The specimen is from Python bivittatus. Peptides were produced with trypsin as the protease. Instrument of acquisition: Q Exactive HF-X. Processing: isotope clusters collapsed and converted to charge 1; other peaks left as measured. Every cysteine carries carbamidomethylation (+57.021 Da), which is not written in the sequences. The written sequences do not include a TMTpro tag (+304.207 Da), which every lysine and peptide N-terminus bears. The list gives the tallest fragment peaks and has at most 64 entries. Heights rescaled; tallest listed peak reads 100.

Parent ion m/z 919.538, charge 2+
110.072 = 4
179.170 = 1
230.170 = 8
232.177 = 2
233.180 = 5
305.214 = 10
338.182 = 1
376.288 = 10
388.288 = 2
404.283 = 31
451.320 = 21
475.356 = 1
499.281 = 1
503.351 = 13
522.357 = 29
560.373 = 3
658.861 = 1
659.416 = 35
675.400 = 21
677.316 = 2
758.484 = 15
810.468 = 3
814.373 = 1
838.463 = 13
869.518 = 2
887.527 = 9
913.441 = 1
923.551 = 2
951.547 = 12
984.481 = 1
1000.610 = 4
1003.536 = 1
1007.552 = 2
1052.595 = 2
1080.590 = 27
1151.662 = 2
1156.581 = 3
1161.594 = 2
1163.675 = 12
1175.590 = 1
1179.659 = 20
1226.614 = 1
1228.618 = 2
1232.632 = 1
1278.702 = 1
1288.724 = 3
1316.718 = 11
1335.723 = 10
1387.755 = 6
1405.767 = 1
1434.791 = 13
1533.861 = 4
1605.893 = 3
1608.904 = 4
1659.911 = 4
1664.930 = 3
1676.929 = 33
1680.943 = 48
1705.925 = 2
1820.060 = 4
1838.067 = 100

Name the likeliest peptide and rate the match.
VVGDYIEVHAK (99%)

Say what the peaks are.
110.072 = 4 [Imm-H]
179.170 = 1 [?]
230.170 = 8 [?]
232.177 = 2 [?]
233.180 = 5 [?]
305.214 = 10 [cleaved tag]
338.182 = 1 [?]
376.288 = 10 [a1]
388.288 = 2 [?]
404.283 = 31 [b1]
451.320 = 21 [y1]
475.356 = 1 [a2]
499.281 = 1 [?]
503.351 = 13 [b2]
522.357 = 29 [y2]
560.373 = 3 [b3]
658.861 = 1 [b9++]
659.416 = 35 [y3]
675.400 = 21 [b4]
677.316 = 2 [?]
758.484 = 15 [y4]
810.468 = 3 [a5]
814.373 = 1 [?]
838.463 = 13 [b5]
869.518 = 2 [y5-H2O]
887.527 = 9 [y5]
913.441 = 1 [?]
923.551 = 2 [a6]
951.547 = 12 [b6]
984.481 = 1 [?]
1000.610 = 4 [y6]
1003.536 = 1 [?]
1007.552 = 2 [?]
1052.595 = 2 [a7]
1080.590 = 27 [b7]
1151.662 = 2 [a8]
1156.581 = 3 [?]
1161.594 = 2 [?]
1163.675 = 12 [y7]
1175.590 = 1 [?]
1179.659 = 20 [b8]
1226.614 = 1 [?]
1228.618 = 2 [?]
1232.632 = 1 [?]
1278.702 = 1 [y8]
1288.724 = 3 [a9]
1316.718 = 11 [b9]
1335.723 = 10 [y9]
1387.755 = 6 [b10]
1405.767 = 1 [?]
1434.791 = 13 [y10]
1533.861 = 4 [?]
1605.893 = 3 [?]
1608.904 = 4 [?]
1659.911 = 4 [?]
1664.930 = 3 [?]
1676.929 = 33 [?]
1680.943 = 48 [?]
1705.925 = 2 [?]
1820.060 = 4 [?]
1838.067 = 100 [prec]